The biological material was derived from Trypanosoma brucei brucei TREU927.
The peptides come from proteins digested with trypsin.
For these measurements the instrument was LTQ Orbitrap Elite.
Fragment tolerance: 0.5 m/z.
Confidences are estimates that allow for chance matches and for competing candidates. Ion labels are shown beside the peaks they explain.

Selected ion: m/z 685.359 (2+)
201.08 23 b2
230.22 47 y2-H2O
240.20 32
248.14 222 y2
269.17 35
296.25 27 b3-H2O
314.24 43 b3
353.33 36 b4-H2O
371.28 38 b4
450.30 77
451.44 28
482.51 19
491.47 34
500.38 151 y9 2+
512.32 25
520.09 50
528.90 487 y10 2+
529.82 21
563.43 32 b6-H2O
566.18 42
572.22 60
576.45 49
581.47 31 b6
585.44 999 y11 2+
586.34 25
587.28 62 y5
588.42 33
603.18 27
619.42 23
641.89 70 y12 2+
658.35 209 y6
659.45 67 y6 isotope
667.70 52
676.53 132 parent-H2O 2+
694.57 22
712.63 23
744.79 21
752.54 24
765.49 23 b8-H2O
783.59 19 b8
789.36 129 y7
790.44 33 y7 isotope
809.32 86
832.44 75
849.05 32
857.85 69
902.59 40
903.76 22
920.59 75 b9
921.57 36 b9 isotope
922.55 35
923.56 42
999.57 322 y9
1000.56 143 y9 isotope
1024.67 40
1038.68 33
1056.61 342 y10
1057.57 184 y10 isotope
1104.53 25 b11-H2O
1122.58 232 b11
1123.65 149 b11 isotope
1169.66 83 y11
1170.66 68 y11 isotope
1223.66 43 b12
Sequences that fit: {"SLLGPLMAHSDTK": "99%"}
Chemical formula: C59H100N16O19S; Monoisotopic mass: 1368.7071 Da; Matched intensity: 79%; Backbone bonds with an ion: 10 of 12; Protein match: Enoyl-CoA hydratase/isomerase domain-containing protein (Tb11.01.1910, Q383R4); Residues: 190-202; Taxon: Trypanosoma brucei; Measured neutral mass: 1368.703 Da; Stretches of unproven order: P5-L6, S10-D11